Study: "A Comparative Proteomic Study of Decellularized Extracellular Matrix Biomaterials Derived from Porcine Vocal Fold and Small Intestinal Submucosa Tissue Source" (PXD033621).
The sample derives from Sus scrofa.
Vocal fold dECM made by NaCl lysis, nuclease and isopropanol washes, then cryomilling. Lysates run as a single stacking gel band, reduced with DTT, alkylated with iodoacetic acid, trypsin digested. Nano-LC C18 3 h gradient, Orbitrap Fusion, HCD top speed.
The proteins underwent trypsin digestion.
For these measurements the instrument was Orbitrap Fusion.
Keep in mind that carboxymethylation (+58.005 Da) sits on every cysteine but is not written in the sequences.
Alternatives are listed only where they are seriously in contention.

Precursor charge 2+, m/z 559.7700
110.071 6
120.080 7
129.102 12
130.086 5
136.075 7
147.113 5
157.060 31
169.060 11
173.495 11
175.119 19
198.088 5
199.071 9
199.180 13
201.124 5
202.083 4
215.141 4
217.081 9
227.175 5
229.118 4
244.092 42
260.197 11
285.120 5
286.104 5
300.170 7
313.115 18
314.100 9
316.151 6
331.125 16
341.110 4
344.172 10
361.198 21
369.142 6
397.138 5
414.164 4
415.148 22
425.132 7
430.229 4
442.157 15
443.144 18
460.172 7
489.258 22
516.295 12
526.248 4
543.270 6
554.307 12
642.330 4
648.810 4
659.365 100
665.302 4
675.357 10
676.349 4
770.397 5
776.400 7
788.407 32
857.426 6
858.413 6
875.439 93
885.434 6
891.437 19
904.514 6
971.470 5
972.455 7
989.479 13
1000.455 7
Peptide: (fo)-QSSEAEIQAK [fairly confident]
Chemical formula: C45H75N13O20; Precursor error: +0.3 ppm; Share of listed intensity explained: 55%; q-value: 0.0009; Precursor neutral mass: 1117.525 Da
Identified fragments:
m/z 129.102: y1-H2O
m/z 130.086: y1-NH3
m/z 147.113: y1
m/z 157.060: b1
m/z 199.071: SE-H2O internal
m/z 201.124: y2-NH3
m/z 217.081: SE internal
m/z 244.092: b2
m/z 313.115: b3-H2O
m/z 314.100: b3-NH3
m/z 331.125: b3
m/z 442.157: b4-H2O
m/z 443.144: b4-NH3
m/z 460.172: b4
m/z 659.365: y6
m/z 770.397: y7-H2O
m/z 788.407: y7
m/z 857.426: y8-H2O
m/z 858.413: y8-NH3
m/z 875.439: y8